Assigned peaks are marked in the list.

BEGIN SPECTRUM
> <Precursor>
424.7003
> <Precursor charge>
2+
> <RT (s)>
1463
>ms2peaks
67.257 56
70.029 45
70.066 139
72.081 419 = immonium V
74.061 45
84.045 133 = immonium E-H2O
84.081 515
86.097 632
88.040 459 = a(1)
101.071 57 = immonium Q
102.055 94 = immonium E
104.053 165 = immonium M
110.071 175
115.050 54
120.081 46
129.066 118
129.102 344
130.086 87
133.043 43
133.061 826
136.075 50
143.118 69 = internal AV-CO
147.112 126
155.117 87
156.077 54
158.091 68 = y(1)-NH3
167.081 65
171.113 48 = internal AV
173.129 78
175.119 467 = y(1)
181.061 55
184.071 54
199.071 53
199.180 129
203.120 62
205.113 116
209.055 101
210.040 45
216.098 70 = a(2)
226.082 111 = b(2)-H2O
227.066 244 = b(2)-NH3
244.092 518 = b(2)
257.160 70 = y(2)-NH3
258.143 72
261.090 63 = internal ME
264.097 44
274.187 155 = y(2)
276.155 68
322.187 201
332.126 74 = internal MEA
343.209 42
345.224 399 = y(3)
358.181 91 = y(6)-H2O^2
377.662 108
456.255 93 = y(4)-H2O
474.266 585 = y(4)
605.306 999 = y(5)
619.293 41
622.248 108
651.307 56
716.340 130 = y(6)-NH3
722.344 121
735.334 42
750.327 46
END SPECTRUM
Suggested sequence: DQMEAVR (firm, 99%)
Calculated monoisotopic mass: 847.3858 Da; Intensity explained: 52%; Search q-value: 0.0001; Source protein: A-type potassium channel modulatory protein DPP6 (Dpp6, Q9Z218); Measured neutral mass: 847.386 Da

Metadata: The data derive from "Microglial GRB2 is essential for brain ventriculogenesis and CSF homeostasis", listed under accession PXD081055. Organism(s): Mus musculus. Digestion enzyme: trypsin. These are HCD spectra acquired on Q Exactive Plus.